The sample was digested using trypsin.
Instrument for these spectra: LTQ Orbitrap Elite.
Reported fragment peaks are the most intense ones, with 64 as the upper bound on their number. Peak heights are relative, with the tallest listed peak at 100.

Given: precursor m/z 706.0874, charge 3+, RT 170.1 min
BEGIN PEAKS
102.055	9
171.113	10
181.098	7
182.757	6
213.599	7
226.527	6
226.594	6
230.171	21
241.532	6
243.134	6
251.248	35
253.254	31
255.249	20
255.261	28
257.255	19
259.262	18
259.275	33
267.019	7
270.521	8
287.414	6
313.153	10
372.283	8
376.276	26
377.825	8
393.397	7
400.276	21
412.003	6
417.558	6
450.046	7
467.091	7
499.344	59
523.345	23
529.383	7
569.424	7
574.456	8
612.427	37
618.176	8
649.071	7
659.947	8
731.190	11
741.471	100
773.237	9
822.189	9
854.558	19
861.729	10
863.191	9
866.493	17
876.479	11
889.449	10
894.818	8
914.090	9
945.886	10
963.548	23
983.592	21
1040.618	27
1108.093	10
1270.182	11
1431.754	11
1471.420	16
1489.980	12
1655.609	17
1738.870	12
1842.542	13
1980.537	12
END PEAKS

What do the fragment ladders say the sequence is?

Precursor: m/z 706.0874; charge: 3+; neutral mass: 2115.240 Da.

Stepping through the y ions from the C-terminus, beginning from water plus a proton (19.018):
y1 376.276: +357.258 = K(+229.16)
y2 523.345: +147.069 = F
y? 866.493: +343.148 = a gap that this step does not resolve
y? 963.548: +97.055 = P
From the final y ion to the whole peptide (MH+): 1152.70 = a gap that this step does not resolve

b ladder (N-terminus first), start = proton (1.007):
b2 400.276: +399.269 = a mass that would fit A + V, or G + L/I, after taking off the terminal +229.16
b3 499.344: +99.068 = V
b4 612.427: +113.083 = L/I
b5 741.471: +129.044 = E
b6 854.558: +113.087 = L/I
b7 983.592: +129.034 = E
b8 1040.618: +57.026 = G

Between the cleavages of b 1040.618 and y 963.548, by the precursor mass: 113.09 = L/I

These steps get as far as [gap 399.269]VLELEGLP[gap 343.148]FK[+229.1629], leaving the gaps open. Each L may be isoleucine.

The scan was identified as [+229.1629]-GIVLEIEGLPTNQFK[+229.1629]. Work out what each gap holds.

399.269 = [+229.1629]-GI (calculated 399.268)
343.148 = TNQ (calculated 343.149)
Whole peptide: calculated 2115.235 Da, measured 2115.240.

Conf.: confident, 99%
Fragment ions:
mz,ion
376.276,y1
523.345,y2
866.493,y5
963.548,y6
400.276,b2
499.344,b3
612.427,b4
741.471,b5
854.558,b6
983.592,b7
1040.618,b8
372.283,a2
313.153,int. PTN
102.055,imm(E)
230.171,whole tag